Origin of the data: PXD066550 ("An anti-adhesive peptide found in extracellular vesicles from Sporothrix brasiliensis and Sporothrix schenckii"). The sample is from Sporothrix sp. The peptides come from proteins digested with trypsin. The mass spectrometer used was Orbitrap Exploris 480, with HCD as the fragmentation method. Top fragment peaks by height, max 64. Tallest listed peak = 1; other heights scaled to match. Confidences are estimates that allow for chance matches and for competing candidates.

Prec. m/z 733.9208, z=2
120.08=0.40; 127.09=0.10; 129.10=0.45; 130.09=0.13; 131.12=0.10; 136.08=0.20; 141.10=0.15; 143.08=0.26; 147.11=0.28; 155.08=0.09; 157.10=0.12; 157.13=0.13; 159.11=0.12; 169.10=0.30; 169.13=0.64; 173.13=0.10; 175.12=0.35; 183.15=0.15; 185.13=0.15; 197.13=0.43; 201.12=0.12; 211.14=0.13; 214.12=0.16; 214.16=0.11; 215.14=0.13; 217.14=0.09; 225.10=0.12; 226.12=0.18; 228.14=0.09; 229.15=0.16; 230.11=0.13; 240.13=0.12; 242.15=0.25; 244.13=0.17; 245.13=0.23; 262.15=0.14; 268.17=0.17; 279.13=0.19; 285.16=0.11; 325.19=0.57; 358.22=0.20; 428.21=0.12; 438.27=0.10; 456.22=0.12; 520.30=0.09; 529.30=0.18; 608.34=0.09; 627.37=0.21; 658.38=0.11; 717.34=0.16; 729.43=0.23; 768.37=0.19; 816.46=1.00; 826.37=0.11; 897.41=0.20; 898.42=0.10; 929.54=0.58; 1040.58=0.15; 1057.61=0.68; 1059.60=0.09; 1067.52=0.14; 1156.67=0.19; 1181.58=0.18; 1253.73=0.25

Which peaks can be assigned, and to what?
b2 at 143.08 | y1 at 175.12 | b3 at 214.12 | internal AAP at 240.13 | internal APV at 268.17 | internal PVQ at 325.19 | internal PVQI at 438.27 | b6-H2O at 520.30 | y9(2+) at 529.30 | y11(2+) at 627.37 | y5 at 658.38 | y6 at 729.43 | y7 at 816.46 | y8 at 929.54 | y9-NH3 at 1040.58 | y9 at 1057.61 | y10 at 1156.67 | y11 at 1253.73

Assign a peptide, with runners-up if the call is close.
#1 AAAPVQISAEQLLR (confidence 99%)